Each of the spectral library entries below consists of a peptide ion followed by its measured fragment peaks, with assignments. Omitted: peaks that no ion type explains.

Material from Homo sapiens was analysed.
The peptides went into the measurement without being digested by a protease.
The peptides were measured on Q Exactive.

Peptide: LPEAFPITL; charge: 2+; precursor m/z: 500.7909
132.102	39	y1
183.149	14	a2
199.109	1	internal PE-CO
201.087	2	internal EA
211.145	17	b2
215.139	16	y2-H2O
219.114	1	internal AF
227.102	15	internal PE
233.150	80	y2
298.140	38	internal PEA
312.192	11	a3
322.176	2	b3-H2O
328.223	1	y3-H2O
340.186	8	b3
348.155	1	internal EAF
358.212	3	internal FPI
383.230	6	a4
393.212	1	b4-H2O
411.224	25	b4
425.276	14	y4-H2O
429.249	4	internal AFPI
443.289	5	y4
445.208	45	internal PEAF
530.297	49	a5
540.282	4	b5-H2O
542.261	9	internal PEAFP
558.292	100	b5
627.352	28	a6
637.339	3	b6-H2O
643.385	1	y6-H2O
655.345	48	b6
740.437	19	a7
768.429	27	b7
772.422	1	y7-H2O
851.465	6	b8-H2O
869.475	18	b8
Estimated probability: 0.98

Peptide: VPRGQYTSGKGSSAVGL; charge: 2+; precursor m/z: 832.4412
701.372	2	b6
802.418	2	b7
889.452	2	b8
946.478	3	b9
963.500	3	y11
1074.570	3	b10
1218.619	3	b12
1287.649	1	b13-H2O
1305.660	2	b13
1348.694	5	a14
1358.675	4	b14-H2O
1376.689	10	b14
1447.765	8	a15
1457.752	5	b15-H2O
1475.759	17	b15
1514.765	2	b16-H2O
1532.782	4	b16
1564.814	2	y16
1663.875	100	precursor
Estimated probability: 0.99

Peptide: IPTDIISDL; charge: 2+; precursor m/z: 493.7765
132.102	57	y1
171.112	3	internal PT-CO
173.129	2	internal IS-CO
175.071	8	internal SD-CO
181.098	2	internal PT-H2O
183.113	4	internal IS-H2O
183.149	5	a2
185.055	2	internal SD-H2O
199.109	6	internal PT
199.181	2	internal II-CO
201.124	17	internal IS
203.066	21	internal SD
211.144	6	b2
217.083	1	internal TD
227.175	2	internal II
229.119	9	y2-H2O
247.129	29	y2
296.124	5	internal PTD-H2O
312.155	1	internal TDI-H2O
312.192	2	b3
314.135	39	internal PTD
316.150	5	y3-H2O
330.166	3	internal TDI
334.159	5	y3
342.202	3	internal DII
399.223	22	a4
409.208	4	b4-H2O
427.219	100	b4
443.250	1	internal TDII
512.308	53	a5
522.292	7	b5-H2O
540.303	100	b5
625.391	10	a6
627.333	3	internal PTDIIS
635.374	2	b6-H2O
653.386	19	b6
722.410	15	b7-H2O
740.419	4	b7
837.431	10	b8-H2O
855.446	26	b8
Estimated probability: 0.98

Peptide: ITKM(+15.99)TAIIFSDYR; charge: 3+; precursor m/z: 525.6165
136.076	9	Imm-Y
175.119	4	y1
187.145	2	a2
197.129	2	b2-H2O
199.181	2	internal II-CO
215.139	2	b2
227.175	1	internal II
230.150	3	internal TK
233.165	4	internal IF-CO
249.091	2	internal M(+15.99)T
261.159	2	internal IF
320.128	2	internal M(+15.99)TA
321.156	3	y2-NH3
322.675	4	b6-H2O++
338.182	65	y2
388.222	2	b7++
433.212	3	internal M(+15.99)TAI
448.224	3	internal KM(+15.99)TA
453.209	7	y3
540.241	37	y4
598.359	5	b6-CH4SO
634.362	15	a6
644.346	8	b6-H2O
662.354	39	b6
669.297	4	y5-H2O
670.284	4	y5-NH3
672.341	2	y11-NH3++
687.309	100	y5
711.442	7	b7-CH4SO
747.445	11	a7
757.429	7	b7-H2O
775.439	31	b7
782.378	3	y6-H2O
800.394	50	y6
824.523	1	b8-CH4SO
888.521	4	b8
913.477	16	y7
984.518	2	y8
1085.556	2	y9
Estimated probability: 0.99